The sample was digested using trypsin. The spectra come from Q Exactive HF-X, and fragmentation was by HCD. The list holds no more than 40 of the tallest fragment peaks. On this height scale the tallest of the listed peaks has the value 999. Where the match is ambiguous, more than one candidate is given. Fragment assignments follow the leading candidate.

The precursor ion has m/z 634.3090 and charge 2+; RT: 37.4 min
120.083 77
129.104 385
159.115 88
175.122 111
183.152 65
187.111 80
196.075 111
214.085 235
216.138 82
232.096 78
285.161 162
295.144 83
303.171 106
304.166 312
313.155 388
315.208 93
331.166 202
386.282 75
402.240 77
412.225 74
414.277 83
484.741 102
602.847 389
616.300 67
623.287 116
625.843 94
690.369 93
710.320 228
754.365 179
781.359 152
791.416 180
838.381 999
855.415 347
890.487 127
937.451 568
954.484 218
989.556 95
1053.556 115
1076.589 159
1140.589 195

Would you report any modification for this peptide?
No, none to report.

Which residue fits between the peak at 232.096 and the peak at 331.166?
A residue mass of 99.068, that of valine (V), matches the observed gap of 99.070.

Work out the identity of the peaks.
120.083: immonium F | 159.115: int(SV-CO) | 175.122: y1 | 187.111: int(SV) | 214.085: b3-H2O | 232.096: b3 | 303.171: a4 | 304.166: y2 | 313.155: b4-H2O | 331.166: b4 | 412.225: b5-H2O | 623.287: y5 | 710.320: y6 | 781.359: y7 | 838.381: y8 | 937.451: y9

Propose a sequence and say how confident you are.
GSSVVGASGFDER
Estimated probability: 99%
Likely interfering peptide: KSVVTGVEM[Oxidation]FR, charge 2, m/z 634.85; its peaks: 216.138: b2 | 315.208: b3 | 414.277: b4 | 754.365: y6 | 855.415: y7 | 954.484: y8 | 1053.556: y9 | 1140.589: y10